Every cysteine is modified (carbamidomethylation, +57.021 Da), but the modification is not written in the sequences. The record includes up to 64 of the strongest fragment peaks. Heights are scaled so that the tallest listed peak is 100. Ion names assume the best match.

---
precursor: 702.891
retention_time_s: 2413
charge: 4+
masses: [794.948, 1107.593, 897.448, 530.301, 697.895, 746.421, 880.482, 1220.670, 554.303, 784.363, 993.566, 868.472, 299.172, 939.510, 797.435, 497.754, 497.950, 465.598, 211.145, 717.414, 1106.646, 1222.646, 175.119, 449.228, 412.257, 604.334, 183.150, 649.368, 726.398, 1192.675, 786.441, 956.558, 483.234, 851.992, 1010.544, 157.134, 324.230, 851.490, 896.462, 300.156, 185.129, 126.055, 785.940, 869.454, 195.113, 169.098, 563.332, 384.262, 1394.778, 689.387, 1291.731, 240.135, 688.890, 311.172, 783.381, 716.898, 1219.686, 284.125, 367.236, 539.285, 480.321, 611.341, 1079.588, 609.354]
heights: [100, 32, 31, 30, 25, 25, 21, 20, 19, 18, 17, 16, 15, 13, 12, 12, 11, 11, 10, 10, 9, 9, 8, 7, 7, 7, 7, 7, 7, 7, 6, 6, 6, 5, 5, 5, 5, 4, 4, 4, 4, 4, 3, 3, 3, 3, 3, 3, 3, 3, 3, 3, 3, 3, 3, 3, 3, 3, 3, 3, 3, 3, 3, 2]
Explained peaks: 175.119 y1 | 649.368 y12(2+) | 1394.778 y13 | 697.895 y13(2+) | 465.598 y13(3+) | 746.421 y14(2+) | 497.950 y14(3+) | 794.948 y15(2+) | 530.301 y15(3+) | 851.490 y16(2+) | 956.558 y18(2+) | 483.234 b4 | 784.363 b7 | 897.448 b8 | 449.228 b8(2+) | 497.754 b9(2+) | 1107.593 b10 | 1220.670 b11 | 688.890 y13-18(2+) | 689.387 y13-17(2+) | 785.940 y15-18(2+) | 786.441 y15-17(2+) | 869.454 a8 | 1079.588 a10 | 1192.675 a11 | 183.150 internal LP-28 | 195.113 internal PP | 211.145 internal LP | 284.125 internal PN[+0.9840]A | 324.230 internal LPL | 851.992 y16(2+) isotope
Assignment: RNPN[+0.9840]ATELPLLPPPPSLPTIGAETRR
Reliability: 55%
Competing matches: RN[+0.9840]PNATELPLLPPPPSLPTIGAETRR (30%)
The fragments leave the site open.
Source protein: Histone-lysine N-methyltransferase SETD5 (SETD5, Q9C0A6) | Protein positions: 416-441

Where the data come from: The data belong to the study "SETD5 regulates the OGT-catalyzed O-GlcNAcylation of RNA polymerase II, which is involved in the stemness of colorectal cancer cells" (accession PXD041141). Species: Homo sapiens. Recorded for this sample: strain: HEK293T; material: cells, anti-FLAG immunoprecipitate (SETD5 gel band); genotype: Flag-SETD5 and OGT overexpression; treatment: Thiamet-G (OGA inhibitor); extract: anti-FLAG immunoprecipitation, in-gel tryptic digest. The digesting enzyme was trypsin. Tandem mass spectra were obtained on Orbitrap Fusion Lumos by means of HCD fragmentation.